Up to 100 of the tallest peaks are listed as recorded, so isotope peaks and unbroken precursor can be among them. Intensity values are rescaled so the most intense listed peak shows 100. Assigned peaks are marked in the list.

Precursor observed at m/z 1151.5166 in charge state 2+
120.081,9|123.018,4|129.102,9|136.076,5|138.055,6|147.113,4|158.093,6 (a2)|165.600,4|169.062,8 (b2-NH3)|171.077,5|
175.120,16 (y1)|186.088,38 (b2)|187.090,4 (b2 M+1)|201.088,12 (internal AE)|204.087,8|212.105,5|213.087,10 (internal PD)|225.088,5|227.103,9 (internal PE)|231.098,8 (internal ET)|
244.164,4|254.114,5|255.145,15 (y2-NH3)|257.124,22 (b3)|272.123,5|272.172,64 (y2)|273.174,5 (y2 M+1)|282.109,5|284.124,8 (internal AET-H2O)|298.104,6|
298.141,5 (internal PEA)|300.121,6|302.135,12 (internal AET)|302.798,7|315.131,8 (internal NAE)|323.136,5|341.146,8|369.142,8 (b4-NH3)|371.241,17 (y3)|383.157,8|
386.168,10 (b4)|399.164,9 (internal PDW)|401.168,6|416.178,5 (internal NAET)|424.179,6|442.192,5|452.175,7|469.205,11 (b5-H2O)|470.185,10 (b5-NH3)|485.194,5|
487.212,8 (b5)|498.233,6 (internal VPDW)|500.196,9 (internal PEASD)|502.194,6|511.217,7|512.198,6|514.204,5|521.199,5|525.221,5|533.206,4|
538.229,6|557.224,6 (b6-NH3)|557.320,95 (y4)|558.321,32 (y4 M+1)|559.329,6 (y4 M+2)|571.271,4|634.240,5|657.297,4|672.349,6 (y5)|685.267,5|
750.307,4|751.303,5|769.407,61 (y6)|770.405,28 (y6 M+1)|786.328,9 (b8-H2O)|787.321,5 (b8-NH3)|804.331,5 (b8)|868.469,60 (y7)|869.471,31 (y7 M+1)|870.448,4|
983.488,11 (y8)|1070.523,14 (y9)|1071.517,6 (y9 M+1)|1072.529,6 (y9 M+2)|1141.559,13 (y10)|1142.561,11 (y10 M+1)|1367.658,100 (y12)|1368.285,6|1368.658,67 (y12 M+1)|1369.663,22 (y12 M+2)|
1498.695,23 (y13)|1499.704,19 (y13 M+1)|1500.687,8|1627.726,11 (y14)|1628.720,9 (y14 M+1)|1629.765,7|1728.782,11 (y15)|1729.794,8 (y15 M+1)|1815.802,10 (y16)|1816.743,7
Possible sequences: {"ANAETSTEMPEASDVPDWVPR": 0.99}
Formula: C97H148N26O37S; Calculated mass: 2301.0219 Da; Cleavages seen: 18 of 20; Measured neutral mass: 2301.019 Da

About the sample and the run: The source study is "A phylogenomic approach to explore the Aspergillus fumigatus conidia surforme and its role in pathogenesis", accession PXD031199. Sample details: material: conidial surface peptides (trypsin shaving); medium: potato dextrose agar. The digestion used trypsin. Instrument: Q Exactive HF.